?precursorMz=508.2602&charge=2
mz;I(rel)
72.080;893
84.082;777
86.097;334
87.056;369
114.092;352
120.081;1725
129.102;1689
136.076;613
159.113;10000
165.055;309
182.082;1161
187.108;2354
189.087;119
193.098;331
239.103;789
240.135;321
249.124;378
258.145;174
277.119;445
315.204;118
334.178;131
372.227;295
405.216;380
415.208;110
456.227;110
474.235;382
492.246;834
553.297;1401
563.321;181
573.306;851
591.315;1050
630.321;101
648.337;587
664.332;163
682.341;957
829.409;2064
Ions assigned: V immonium (72.080); K-NH3 immonium (84.082); F immonium (120.081); Y immonium (136.076); a2 (159.113); y1 (182.082); b2 (187.108); y2 (239.103); int(EK-H2O) (240.135); int(FE-CO) (249.124); int(EK) (258.145); int(FE) (277.119); int(KSV) (315.204); b3 (334.178); int(KSVG) (372.227); int(FEK) (405.216); y7++ (415.208); y8-NH3++ (456.227); int(FEKS) (492.246); y5 (553.297); a5 (563.321); b5-H2O (573.306); b5 (591.315); y6-H2O (664.332); y6 (682.341); y7 (829.409)
Suggested sequence: SVFEKSVGY
Estimated confidence: 99%
Chemical formula: C47H70N10O15
Protein's organism: Homo sapiens
Observed mass: 1014.506 Da
Residues whose order the peaks leave open: S1-V2, S6-V7

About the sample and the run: This one is from Homo sapiens. Recorded for this sample: extract: MHC class I immunoprecipitated peptides. Digestion: none; peptides measured without protease treatment. Run on orbitrap.